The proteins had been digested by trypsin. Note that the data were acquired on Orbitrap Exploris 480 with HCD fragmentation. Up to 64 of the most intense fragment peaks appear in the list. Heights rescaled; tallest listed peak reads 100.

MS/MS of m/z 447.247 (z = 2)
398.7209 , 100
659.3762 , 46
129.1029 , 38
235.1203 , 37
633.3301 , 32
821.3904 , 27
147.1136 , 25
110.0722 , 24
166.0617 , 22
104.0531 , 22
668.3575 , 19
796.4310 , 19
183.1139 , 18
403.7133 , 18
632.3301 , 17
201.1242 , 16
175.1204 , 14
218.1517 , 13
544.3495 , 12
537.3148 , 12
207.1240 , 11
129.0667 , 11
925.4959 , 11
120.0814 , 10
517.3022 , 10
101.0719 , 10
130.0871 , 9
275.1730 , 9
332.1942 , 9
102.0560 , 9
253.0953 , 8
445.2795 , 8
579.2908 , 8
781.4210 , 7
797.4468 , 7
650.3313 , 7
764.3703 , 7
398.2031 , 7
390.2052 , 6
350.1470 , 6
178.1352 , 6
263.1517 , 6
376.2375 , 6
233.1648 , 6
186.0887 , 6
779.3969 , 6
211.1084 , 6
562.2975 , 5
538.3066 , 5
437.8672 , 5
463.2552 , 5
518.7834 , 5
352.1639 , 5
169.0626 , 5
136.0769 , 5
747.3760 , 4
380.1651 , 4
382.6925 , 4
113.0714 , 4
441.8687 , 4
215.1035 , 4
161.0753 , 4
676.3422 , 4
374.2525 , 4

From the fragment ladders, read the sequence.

With a charge of 2+, the precursor at m/z 447.247 amounts to 892.479 Da as a neutral molecule.

y ions in order from the C-terminus, measured from water plus a proton (19.018):
y1 147.1136: +128.0958 = K
y2 218.1517: +71.0381 = A
y3 332.1942: +114.0425 = N
y4 445.2795: +113.0853 = L/I
y5 544.3495: +99.0700 = V
y6 659.3762: +115.0267 = D
y7 796.4310: +137.0548 = H
End of the y ladder to MH+: 97.06 = P

Reading the b ions from the N-terminus, with a proton (1.007) as the start:
b2 235.1203: +234.1130 = maybe A + Y, or F + S, or H + P; order not shown
b3 350.1470: +115.0267 = D
b5 562.2975: +212.1505 = maybe L/I + V; order not shown
b6 676.3422: +114.0447 = N
b7 747.3760: +71.0338 = A
Last b ion to MH+ minus water: 128.10 = K

The matched peptide reads PHDVLNAK and has a calculated mass of 892.477 Da. Note that the steps do not separate L from I.

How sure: 99%
Fragment matches: [(147.1136, "y1 +K"), (218.1517, "y2 +A"), (332.1942, "y3 +N"), (445.2795, "y4 +L"), (544.3495, "y5 +V"), (659.3762, "y6 +D"), (796.4310, "y7 +H"), (398.7209, "y7 2+"), (235.1203, "b2 +PH"), (350.1470, "b3 +D"), (562.2975, "b5 +VL"), (676.3422, "b6 +N"), (747.3760, "b7 +A"), (129.1029, "y1-H2O"), (130.0871, "y1-NH3"), (201.1242, "y2-NH3"), (390.2052, "y7-NH3 2+"), (207.1240, "a2"), (186.0887, "int NA"), (215.1035, "int DV"), (253.0953, "int HD"), (352.1639, "int HDV"), (110.0722, "immonium H")]